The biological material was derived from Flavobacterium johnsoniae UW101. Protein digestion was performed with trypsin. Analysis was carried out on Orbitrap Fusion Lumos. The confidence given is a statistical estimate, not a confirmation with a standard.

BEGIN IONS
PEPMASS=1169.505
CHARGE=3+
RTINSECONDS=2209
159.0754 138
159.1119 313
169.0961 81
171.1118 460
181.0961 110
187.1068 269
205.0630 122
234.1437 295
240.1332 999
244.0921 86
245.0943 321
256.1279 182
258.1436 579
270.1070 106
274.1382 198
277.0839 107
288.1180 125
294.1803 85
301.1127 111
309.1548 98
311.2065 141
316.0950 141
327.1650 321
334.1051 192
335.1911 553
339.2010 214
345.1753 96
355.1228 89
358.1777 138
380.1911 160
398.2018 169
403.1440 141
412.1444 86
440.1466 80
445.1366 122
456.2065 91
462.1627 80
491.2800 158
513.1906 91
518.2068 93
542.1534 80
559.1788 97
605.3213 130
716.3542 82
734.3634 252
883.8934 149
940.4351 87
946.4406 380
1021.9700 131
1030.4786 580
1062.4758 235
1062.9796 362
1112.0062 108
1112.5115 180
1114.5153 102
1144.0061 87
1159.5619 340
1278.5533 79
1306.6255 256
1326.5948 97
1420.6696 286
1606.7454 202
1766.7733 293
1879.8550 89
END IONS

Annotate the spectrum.
234.1437  y2
335.1911  y3
491.2800  y5
605.3213  y6
734.3634  y7
946.4406  y9
1159.5619  y11
1306.6255  y12
1420.6696  y13
1606.7454  y14
1766.7733  y15
883.8934  y15^2
1879.8550  y16
940.4351  y16^2
1062.4758  y18^2
1144.0061  y19^2
171.1118  b2
258.1436  b3
716.3542  y7-H2O
1030.4786  y18-CH4SO^2
1112.0062  y19-CH4SO^2
240.1332  b3-H2O
339.2010  b4-H2O
159.0754  int SA
159.1119  int VS-CO
169.0961  int VS-H2O
187.1068  int VS
205.0630  int GM[Oxidation]
244.0921  int DQ
245.0943  int PM[Oxidation]
256.1279  int SVS-H2O
270.1070  int SAE-H2O
274.1382  int SVS
277.0839  int M[Oxidation]E
288.1180  int SAE
301.1127  int DQG
316.0950  int GM[Oxidation]E-H2O
334.1051  int GM[Oxidation]E
345.1753  int SVSA
358.1777  int PM[Oxidation]I
403.1440  int SAED
440.1466  int M[Oxidation]EY
462.1627  int QGM[Oxidation]E
513.1906  int PDENG
518.2068  int PM[Oxidation]IC[Carbamidomethyl]
1062.9796  y18^2+i
1112.5115  y19-CH4SO^2+i

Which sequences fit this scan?
AVSVSAEDQGM[Oxidation]EYPM[Oxidation]IC[Carbamidomethyl]WNFGRPDENGVTSK, very high

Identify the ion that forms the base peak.
It is b3-H2O at m/z 240.1332: the first 3 residues (AVS), charge 1+ after loss of water.

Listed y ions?
y2, y3, y5, y6, y7, y9, y11, y12, y13, y14, y15, y16, y18 and y19.

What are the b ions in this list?
b2 and b3.

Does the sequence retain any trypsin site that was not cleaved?
Count: 0.